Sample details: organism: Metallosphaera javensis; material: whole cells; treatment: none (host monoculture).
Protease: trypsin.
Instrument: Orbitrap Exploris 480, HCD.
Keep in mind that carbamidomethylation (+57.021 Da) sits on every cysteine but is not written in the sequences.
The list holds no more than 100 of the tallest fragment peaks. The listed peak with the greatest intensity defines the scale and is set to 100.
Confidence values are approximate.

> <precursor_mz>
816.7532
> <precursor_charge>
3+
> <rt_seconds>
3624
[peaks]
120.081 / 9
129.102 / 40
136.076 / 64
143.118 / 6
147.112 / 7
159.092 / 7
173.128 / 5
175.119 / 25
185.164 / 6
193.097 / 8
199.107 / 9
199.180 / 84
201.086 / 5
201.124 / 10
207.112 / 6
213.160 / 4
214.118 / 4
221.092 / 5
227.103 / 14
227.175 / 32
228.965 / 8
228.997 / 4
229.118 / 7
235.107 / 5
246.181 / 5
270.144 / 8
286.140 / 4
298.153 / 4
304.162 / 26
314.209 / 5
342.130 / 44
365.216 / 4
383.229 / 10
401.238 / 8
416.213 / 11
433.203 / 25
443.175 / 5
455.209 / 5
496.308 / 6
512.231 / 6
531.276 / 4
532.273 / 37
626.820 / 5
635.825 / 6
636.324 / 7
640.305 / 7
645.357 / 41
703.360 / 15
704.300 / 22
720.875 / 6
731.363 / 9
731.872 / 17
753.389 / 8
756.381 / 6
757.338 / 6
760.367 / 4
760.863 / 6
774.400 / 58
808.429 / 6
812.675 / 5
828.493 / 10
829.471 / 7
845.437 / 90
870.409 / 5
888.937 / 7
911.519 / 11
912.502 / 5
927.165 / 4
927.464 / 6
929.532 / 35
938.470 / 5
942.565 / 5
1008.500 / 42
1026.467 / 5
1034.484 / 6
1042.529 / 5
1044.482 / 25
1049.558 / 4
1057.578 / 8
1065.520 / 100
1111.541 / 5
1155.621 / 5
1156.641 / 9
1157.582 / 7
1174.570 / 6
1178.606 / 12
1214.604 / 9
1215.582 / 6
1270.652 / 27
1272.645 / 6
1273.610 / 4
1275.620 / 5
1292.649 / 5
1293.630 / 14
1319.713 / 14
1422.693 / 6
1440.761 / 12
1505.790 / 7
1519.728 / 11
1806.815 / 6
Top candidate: IISSIKDATPEDLGYAELVEER (prob. 99%)
Modifications: none
Chemical formula: C107H174N26O39
Monoisotopic mass: 2447.2431 Da
Bond coverage: 15 of 21
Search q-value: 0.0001
Annotation:
175.119 y1
304.162 y2
433.203 y3
532.273 y4
645.357 y5
774.400 y6
845.437 y7
1008.500 y8
1065.520 y9
1178.606 y10
1293.630 y11
1519.728 y13
760.367 y13++
1111.541 y20++
227.175 b2
314.209 b3
401.238 b4
929.532 b9
1155.621 b11
1270.652 b12
635.825 b12++
1440.761 b14
720.875 b14++
756.381 y6-H2O
1275.620 y11-H2O
383.229 b4-H2O
496.308 b5-H2O
911.519 b9-H2O
912.502 b9-NH3
626.820 b12-H2O++
199.180 a2
173.128 internal IS-CO
185.164 internal LV-CO
193.097 internal GY-CO
199.107 internal TP
201.086 internal AE
201.124 internal IS
207.112 internal YA-CO
213.160 internal LV
221.092 internal GY
227.103 internal PE
229.118 internal DL
235.107 internal YA
270.144 internal ATP
286.140 internal DLG
342.130 internal PED
416.213 internal KDAT
443.175 internal TPED
512.231 internal PEDLG
136.076 imm Y
636.324 b12++ iso1
760.863 y13++ iso1